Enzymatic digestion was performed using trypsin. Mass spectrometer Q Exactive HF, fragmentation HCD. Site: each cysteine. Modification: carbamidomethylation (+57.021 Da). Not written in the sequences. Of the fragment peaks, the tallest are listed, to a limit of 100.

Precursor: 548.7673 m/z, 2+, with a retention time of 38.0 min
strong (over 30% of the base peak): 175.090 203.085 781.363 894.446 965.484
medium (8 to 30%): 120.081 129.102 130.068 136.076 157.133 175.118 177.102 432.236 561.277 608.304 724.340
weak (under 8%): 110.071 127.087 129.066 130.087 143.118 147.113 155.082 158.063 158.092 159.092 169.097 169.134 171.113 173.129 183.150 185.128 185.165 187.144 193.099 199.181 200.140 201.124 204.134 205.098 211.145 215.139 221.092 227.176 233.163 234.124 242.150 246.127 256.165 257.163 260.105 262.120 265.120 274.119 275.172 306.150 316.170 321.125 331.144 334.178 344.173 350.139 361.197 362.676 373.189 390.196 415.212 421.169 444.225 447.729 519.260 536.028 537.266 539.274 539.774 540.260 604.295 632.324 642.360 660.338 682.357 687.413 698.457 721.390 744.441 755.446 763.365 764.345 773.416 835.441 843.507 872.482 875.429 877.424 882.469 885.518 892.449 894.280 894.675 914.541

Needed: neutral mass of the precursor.
1095.520 Da, found by subtracting 1.00728 from the m/z and multiplying the difference by 2.

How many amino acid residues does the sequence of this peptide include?
9 residues in total.

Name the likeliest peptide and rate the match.
MALGYEAWR
Match confidence: 99%
Competing matches: none

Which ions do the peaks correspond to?
y6 at 781.363; y7 at 894.446; b2 at 203.085; a2 at 175.090; y8 at 965.484; y5 at 724.340; y4 at 561.277; y3 at 432.236; imm Y at 136.076; y1 at 175.118; AL-CO internal at 157.133; b3 at 316.170; AL internal at 185.128; y2 at 361.197; LG internal at 171.113; y2-NH3 at 344.173; y5^2+ at 362.676; y7^2+ at 447.729; LG-CO internal at 143.118; imm W at 159.092; precursor-NH3^2+ at 540.260; y6-NH3 at 764.345; ALG internal at 242.150; b4 at 373.189; y3-NH3 at 415.212; y1-NH3 at 158.092; y7-NH3 at 877.424; GY-CO internal at 193.099; GY internal at 221.092; GYEA internal at 421.169; LGY internal at 334.178

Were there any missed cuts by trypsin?
None present.

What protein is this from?
Fumarylacetoacetase (FAH, A0A8D3AZB5), residues 71 to 79; it is shared, with other genes numbering 2.

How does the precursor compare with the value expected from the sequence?
With a calculated m/z of 548.7659, the error comes to +2.6 ppm.